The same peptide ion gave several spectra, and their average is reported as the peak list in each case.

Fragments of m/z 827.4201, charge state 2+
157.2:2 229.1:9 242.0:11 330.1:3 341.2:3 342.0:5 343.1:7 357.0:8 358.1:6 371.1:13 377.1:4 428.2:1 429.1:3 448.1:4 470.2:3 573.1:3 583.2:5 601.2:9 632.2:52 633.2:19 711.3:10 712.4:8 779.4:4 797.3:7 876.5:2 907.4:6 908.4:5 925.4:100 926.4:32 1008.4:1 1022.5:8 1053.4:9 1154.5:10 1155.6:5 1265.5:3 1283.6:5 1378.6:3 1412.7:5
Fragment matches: 925.4 [y9], 632.2 [y6], 926.4 [y9 13C], 633.2 [y6 13C], 371.1 [b4], 242.0 [b3], 1154.5 [y11], 711.3 [b7-H2O], 601.2 [b6], 1053.4 [y10], 1022.5 [b10], 343.1 [a4], 907.4 [y9-H2O], 583.2 [b6-H2O], 1412.7 [y13], 1283.6 [y12], 1155.6 [y11 13C], 448.1 [y4], 573.1 [a6], 1265.5 [y12-H2O], 1378.6 [b14]
Best match: AAVEETKPPVPSGDEK
Certainty: 99%
Calculated monoisotopic mass: 1652.8257 Da
Backbone bonds with an ion: 8 of 15
Stretches of unproven order: A1-V3, P8-V10, P11-S12, G13-D14, E15-K16

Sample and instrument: The sample was obtained from Zea mays. Fragmentation technique: HCD. Low-resolution MS/MS; allow 0.5 m/z on fragment masses.